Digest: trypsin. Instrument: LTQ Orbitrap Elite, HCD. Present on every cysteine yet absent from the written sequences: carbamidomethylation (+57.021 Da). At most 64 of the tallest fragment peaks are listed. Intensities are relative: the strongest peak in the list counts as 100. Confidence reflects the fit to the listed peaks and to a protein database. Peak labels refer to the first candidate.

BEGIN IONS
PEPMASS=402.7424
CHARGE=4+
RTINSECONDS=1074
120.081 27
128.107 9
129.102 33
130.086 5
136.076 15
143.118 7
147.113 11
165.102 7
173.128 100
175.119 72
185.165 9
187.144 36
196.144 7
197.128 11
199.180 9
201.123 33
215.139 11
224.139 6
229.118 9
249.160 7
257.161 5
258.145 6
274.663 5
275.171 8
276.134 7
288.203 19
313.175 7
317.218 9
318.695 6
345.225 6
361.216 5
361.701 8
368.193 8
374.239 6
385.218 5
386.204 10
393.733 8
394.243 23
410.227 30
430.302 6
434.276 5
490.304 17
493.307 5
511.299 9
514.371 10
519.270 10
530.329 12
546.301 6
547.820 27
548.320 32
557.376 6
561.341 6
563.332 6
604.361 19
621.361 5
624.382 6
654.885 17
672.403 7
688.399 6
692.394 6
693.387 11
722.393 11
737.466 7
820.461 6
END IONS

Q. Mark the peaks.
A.
y1 +K 147.113
y2 +Q 275.171
y3 +V 374.239
y4 +H 511.299
y5 +I 624.382
y6 +L 737.466
y9^2+ +GGK 490.304
y10^2+ +D 547.820
y11^2+ +L 604.361
y12^2+ +T 654.885
b2 +SL 201.123
y1-18 129.102
y1-17 130.086
y2-18 257.161
y2-17 258.145
a2 173.128
y10^2+ M+1 548.320

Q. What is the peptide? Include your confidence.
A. SLVTLDGGKLIHVQK
Reliability: 99%

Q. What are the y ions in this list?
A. y1, y2, y3, y4, y5, y6, y9, y10, y11 and y12.

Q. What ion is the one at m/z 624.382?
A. m/z 624.382 is identified as y5, representing the last 5 residues (IHVQK), charge 1+.

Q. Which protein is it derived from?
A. Fatty acid-binding protein, heart (Fabp3, P11404), residues 83 to 97.

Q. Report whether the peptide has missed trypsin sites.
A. 1: after K9.